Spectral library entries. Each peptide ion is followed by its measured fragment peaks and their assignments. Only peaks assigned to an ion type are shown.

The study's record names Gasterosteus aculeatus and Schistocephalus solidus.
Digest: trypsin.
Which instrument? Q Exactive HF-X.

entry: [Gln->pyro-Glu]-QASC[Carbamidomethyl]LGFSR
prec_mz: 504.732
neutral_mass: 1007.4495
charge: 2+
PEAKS
Masse 133.043, Int. 18 immonium C(cam);
Masse 158.092, Int. 6 y_1-NH3;
Masse 175.118, Int. 15 y_1;
Masse 183.076, Int. 9 b_2;
Masse 245.124, Int. 15 y_2-NH3;
Masse 248.069, Int. 7 internal SC[Carbamidomethyl];
Masse 262.152, Int. 22 y_2;
Masse 270.107, Int. 7 b_3;
Masse 409.220, Int. 9 y_3;
Masse 430.136, Int. 5 b_4;
Masse 466.240, Int. 100 y_4;
Masse 579.324, Int. 40 y_5;
Masse 739.356, Int. 5 y_6;
Masse 826.391, Int. 5 y_7
$$$$
Match confidence: high